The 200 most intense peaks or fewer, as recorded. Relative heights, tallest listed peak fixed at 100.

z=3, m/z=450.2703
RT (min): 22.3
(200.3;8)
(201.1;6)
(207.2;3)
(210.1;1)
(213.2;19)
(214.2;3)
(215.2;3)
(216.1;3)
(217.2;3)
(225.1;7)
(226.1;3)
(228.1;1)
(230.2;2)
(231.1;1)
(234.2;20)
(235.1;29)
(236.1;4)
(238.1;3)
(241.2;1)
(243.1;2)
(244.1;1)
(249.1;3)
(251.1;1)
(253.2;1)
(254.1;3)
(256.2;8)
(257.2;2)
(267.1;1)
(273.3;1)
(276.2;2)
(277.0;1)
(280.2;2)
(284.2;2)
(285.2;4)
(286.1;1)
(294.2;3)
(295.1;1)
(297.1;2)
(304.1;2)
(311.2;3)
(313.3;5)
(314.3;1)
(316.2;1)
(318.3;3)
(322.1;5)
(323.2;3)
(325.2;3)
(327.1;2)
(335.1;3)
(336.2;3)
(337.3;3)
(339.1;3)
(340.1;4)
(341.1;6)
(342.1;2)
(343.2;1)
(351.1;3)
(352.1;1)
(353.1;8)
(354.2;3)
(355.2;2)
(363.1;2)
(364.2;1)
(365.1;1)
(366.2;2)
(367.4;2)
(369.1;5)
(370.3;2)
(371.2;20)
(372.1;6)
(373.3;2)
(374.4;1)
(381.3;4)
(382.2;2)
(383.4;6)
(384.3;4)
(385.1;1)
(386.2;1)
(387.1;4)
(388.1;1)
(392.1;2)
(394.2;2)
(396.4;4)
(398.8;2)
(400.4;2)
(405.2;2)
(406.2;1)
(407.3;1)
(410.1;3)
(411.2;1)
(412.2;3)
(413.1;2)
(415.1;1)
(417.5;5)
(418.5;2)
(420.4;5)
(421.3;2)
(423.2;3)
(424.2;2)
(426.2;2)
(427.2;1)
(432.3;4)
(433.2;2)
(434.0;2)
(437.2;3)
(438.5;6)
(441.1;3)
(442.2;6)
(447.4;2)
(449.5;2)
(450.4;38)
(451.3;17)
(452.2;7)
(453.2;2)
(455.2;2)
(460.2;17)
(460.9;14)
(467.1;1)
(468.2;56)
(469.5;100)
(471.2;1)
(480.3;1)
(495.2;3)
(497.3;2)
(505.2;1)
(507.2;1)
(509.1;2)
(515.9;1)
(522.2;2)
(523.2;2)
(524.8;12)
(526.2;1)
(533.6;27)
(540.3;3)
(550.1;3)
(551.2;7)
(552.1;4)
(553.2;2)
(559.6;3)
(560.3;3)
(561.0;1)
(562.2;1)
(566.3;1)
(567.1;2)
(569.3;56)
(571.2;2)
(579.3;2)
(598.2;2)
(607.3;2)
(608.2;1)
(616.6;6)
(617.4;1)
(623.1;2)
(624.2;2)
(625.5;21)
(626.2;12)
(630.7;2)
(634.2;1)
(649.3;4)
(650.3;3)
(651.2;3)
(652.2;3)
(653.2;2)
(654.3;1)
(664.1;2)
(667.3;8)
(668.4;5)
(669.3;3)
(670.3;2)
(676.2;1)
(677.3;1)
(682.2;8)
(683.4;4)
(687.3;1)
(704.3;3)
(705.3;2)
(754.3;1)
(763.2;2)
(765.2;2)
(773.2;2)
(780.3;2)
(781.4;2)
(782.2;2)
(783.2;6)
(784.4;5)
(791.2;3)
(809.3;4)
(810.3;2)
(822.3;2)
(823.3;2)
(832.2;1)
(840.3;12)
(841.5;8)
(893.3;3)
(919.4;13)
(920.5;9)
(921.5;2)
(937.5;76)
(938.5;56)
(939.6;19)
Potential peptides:
1) VLAKPGTITPHSK: 0.99
Elemental formula: C61H105N17O17 | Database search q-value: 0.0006 | Organism: Bacillus subtilis | Precursor neutral mass: 1347.789 Da | Termini: one end was not made by the enzyme | Stretches of unproven order: G6-T7, S12-K13
Peak assignments: b2+ at 213.2; y2+ at 234.2; y4++ at 235.1; a3+ at 256.2; y3-H2O+ at 353.1; y3-H2O+ isotope at 354.2; y3+ at 371.2; y3+ isotope at 372.1; y9-H2O++ at 460.2; y4+ at 468.2; y9++ at 469.5; y10++ at 533.6; y5+ at 569.3; y12++ at 625.5; b7+ at 667.3; y6+ at 682.2; y6+ isotope at 683.4; y8+ at 840.3; y8+ isotope at 841.5; y9-H2O+ at 919.4; y9-H2O+ isotope at 920.5; y9+ at 937.5; y9+ isotope at 938.5

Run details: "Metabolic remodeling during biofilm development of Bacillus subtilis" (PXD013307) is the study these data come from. Derived from Bacillus subtilis subsp. subtilis NCIB 3610 = ATCC 6051 = DSM 10. The sample: strain: NCIB 3610; material: pellicle biofilm cells; time: 28 h. Enzymatic digestion was performed using trypsin. Fragmentation mode: HCD. Fragment masses are of low resolution, good to about 0.5 m/z.